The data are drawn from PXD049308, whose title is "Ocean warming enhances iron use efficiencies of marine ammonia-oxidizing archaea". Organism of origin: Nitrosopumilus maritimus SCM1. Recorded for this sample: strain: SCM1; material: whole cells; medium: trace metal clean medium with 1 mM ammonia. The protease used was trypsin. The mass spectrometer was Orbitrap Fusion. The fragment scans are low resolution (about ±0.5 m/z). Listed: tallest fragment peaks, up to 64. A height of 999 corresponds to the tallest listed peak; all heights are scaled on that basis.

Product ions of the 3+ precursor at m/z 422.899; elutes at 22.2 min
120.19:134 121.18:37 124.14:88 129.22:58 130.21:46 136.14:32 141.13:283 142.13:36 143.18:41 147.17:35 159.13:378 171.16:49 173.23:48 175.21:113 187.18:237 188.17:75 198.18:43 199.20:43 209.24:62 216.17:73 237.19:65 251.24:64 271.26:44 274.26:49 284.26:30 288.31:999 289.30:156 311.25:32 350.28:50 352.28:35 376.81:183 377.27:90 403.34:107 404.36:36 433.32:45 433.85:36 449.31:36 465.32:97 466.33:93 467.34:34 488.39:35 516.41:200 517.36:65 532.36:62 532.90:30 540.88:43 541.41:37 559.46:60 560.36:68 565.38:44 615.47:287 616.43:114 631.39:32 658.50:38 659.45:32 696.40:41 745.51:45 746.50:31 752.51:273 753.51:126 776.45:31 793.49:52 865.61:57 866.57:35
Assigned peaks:
y1	175.21
y2	288.31
y3	403.34
y4	516.41
y5	615.47
y6	752.51
y7	865.61
y9 2+	540.88
b2	187.18
y2-NH3	271.26
a2	159.13
y3 M+1	404.36
y4 M+1	517.36
y5 M+1	616.43
y6 M+1	753.51
y7 M+1	866.57
Sequence: GENTLHVIDLR, 0.99
Mods: none
Elemental formula: C54H91N17O18
Explained intensity: 52%
Cleavages seen: 8 of 10
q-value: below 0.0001
Species: Nitrosopumilus maritimus
Residues the ladder does not order: G1-E2, N3-T4